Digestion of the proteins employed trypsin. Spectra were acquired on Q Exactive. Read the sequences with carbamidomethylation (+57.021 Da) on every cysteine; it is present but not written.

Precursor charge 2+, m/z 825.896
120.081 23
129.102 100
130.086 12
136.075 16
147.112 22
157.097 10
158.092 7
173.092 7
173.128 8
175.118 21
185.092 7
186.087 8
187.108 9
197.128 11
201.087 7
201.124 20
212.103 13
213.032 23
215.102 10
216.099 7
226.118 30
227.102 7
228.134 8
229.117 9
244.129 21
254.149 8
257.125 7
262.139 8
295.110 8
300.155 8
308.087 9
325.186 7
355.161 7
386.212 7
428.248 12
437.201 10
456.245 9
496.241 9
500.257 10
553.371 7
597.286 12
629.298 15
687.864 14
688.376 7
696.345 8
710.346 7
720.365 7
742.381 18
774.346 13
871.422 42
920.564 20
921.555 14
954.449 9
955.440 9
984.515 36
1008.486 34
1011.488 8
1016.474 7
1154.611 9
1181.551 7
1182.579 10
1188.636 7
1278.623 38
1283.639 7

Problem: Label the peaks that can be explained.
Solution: 129.10 (y1-H2O) | 1278.62 (y11) | 120.08 (immonium F) | 147.11 (y1) | 244.13 (y2-H2O) | 597.29 (y5) | 130.09 (y1-NH3) | 955.44 (b8) | 954.45 (y8) | 496.24 (y4) | 262.14 (y2) | 696.35 (y6) | 325.19 (internal-PNL) | 1181.55 (y10) | 355.16 (b3-H2O)

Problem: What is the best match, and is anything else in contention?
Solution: [Acetyl]-SDKPNLEEVTSFDK, 99%

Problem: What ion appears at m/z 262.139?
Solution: The ion at m/z 262.139 is y2, corresponding to the last 2 residues (DK), charge 1+.

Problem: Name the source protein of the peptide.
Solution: Thymosin beta (tmsb4x, Q45QT2), residues 2 to 15.

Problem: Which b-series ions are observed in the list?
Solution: b8.